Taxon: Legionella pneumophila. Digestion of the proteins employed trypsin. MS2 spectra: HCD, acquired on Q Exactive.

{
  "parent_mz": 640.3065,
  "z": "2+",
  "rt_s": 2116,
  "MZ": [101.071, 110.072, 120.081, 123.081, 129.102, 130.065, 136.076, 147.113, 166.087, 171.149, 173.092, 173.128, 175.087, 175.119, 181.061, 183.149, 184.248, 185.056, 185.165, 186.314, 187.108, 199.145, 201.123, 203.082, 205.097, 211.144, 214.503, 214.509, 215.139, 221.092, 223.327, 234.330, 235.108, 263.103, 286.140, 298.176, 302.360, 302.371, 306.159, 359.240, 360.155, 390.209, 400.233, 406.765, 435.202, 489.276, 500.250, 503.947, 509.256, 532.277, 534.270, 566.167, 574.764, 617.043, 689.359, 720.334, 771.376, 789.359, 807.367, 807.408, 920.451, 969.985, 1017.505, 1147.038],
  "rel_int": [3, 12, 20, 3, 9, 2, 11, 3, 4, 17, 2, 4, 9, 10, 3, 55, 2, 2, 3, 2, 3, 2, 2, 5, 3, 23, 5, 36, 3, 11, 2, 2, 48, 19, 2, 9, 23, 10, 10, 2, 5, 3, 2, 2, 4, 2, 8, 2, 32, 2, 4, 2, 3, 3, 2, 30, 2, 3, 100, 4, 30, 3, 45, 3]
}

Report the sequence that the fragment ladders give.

The precursor ion (m/z 640.3065, charge 2+) has a neutral mass of 1278.598 Da.

y ladder, read from the C-terminal end, beginning with water plus a proton (19.018):
y1 175.119: +156.101 = R
y2 306.159: +131.040 = M
y3 435.202: +129.043 = E
y4 534.270: +99.068 = V
y ion 720.334: +186.064 = a gap (could be W, or A + D, or E + G, in either order)
y ion 807.367: +87.033 = S
y ion 920.451: +113.084 = L/I
y ion 1017.505: +97.054 = P
Going from the last y ion to the whole peptide (MH+): 262.10 = a gap (could be D + F, or M + M, in either order)

b series from the N-terminal end, starting value H+ (1.007):
b2 263.103: +262.096 = a gap (could be D + F, or M + M, in either order)
b3 360.155: +97.052 = P

Combined: {262.096}PLS{186.064}VEMR. These steps give only the mass of each gap. Any L could be I.

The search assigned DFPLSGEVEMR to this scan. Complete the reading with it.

262.096 = DF (calculated 262.095)
186.064 = GE (calculated 186.064)
Total: 1278.591 Da calculated, 1278.598 Da from the precursor.

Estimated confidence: 0.99
Matched peaks: [(175.119, "y1"), (306.159, "y2"), (435.202, "y3"), (534.270, "y4"), (720.334, "y6"), (807.367, "y7"), (920.451, "y8"), (1017.505, "y9"), (509.256, "y9++"), (263.103, "b2"), (360.155, "b3"), (789.359, "y7-H2O"), (500.250, "y9-H2O++"), (235.108, "a2"), (173.128, "int LS-CO"), (183.149, "int PL-CO"), (201.123, "int LS"), (211.144, "int PL"), (286.140, "int GEV"), (298.176, "int PLS"), (120.081, "immonium F")]